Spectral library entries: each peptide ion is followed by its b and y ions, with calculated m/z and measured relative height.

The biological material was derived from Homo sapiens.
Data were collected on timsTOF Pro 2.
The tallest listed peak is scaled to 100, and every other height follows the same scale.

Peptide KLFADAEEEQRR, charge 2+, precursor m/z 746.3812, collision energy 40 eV
242.186	70	b2
389.255	100	b3
575.319	76	b5
588.321	88	y4
646.356	34	b6
717.364	51	y5
775.398	33	b7
846.406	54	y6
904.441	10	b8
917.444	73	y7
1033.484	44	b9
1103.508	58	y9
1161.542	37	b10
1250.576	38	y10
1317.643	49	b11

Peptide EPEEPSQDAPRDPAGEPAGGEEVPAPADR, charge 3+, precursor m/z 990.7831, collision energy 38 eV
626.326	83	y6
633.310	40	y13(2+)
854.437	89	y8
965.924	46	b19(2+)
994.435	15	b20(2+)
1029.996	89	y21(2+)
1040.501	68	y10
1097.522	100	y11
1265.612	15	y13
1451.676	37	y15

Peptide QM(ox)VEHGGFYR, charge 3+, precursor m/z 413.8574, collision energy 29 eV
276.101	40	b2
338.182	30	y2
368.680	71	y6(2+)
433.201	71	y7(2+)
482.735	30	y8(2+)
485.251	22	y3
542.272	22	y4
599.294	100	y5
736.353	34	y6
865.395	19	y7

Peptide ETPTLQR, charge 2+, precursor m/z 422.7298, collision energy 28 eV
303.178	27	y2
328.150	4	b3
416.262	52	y3
517.309	53	y4
614.362	100	y5
715.410	14	y6

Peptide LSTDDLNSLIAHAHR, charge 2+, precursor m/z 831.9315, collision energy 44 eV
312.178	22	y2
383.215	50	y3
520.274	32	y4
532.225	63	b5
591.311	60	y5
645.309	71	b6
704.395	67	y6
759.352	69	b7
817.479	71	y7
846.384	26	b8
904.511	100	y8
1018.554	44	y9
1072.552	43	b10
1131.638	37	y10
1246.665	40	y11
1280.648	32	b12
1361.692	27	y12
1488.744	20	b14

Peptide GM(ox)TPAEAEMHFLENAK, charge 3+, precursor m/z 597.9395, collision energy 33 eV
461.235	38	y4
495.247	60	y8(2+)
574.320	100	y5
595.287	79	y10(2+)
659.808	75	y11(2+)
695.327	59	y12(2+)
721.388	33	y6
743.853	84	y13(2+)
794.377	73	y14(2+)
858.447	59	y7
989.487	21	y8
1189.567	36	y10
1318.610	27	y11
1389.647	39	y12

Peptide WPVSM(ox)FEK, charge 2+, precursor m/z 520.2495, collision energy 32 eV
276.155	30	y2
383.208	65	b3
423.224	43	y3
570.259	33	y4
617.275	27	b5
657.291	62	y5
756.360	63	y6
764.344	40	b6
853.412	100	y7
893.386	5	b7

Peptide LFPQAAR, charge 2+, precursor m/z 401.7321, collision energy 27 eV
317.193	9	y3
445.252	100	y4
542.305	82	y5
628.345	35	b6
689.373	55	y6